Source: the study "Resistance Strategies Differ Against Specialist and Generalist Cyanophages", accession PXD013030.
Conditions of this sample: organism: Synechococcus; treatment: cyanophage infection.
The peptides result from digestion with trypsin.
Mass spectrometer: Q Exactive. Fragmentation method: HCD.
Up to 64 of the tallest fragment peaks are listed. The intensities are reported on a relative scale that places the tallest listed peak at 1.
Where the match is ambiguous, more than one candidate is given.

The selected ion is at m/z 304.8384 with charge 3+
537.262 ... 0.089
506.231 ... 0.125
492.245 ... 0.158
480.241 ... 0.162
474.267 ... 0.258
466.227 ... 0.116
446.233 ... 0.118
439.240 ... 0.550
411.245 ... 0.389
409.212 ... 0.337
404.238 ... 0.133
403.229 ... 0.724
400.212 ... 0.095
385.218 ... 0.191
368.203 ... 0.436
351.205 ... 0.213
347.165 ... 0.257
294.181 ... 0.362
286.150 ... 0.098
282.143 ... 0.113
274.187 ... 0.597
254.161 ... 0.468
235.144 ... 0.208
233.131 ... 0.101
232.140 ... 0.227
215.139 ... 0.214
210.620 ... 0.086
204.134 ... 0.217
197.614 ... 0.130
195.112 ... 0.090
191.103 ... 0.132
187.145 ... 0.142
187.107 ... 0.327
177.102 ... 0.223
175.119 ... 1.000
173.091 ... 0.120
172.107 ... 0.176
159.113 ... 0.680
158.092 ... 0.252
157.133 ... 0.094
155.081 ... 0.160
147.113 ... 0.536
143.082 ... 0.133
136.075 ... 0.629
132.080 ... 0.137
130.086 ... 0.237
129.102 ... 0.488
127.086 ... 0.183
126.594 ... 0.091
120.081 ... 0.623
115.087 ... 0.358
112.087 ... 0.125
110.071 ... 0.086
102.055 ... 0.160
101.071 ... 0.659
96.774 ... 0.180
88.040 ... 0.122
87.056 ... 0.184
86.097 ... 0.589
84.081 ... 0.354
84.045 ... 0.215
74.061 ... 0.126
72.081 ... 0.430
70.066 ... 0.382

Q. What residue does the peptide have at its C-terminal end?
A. Arginine (R).

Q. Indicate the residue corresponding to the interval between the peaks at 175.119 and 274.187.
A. A difference of 99.068 is observed; it matches valine (V), residue mass 99.068.

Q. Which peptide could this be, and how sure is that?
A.
1. RPNAAEVR (confidence 0.99)

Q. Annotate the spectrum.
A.
* 175.119 = y1
* 403.229 = y3
* 274.187 = y2
* 439.240 = b4
* 254.161 = b2
* 368.203 = b3
* 72.081 = imm V
* 411.245 = a4
* 70.066 = imm P
* 474.267 = y4
* 158.092 = y1-NH3
* 84.045 = imm E-H2O
* 385.218 = y3-H2O
* 87.056 = imm N
* 102.055 = imm E
* 112.087 = imm R-NH3

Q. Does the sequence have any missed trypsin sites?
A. Zero missed sites.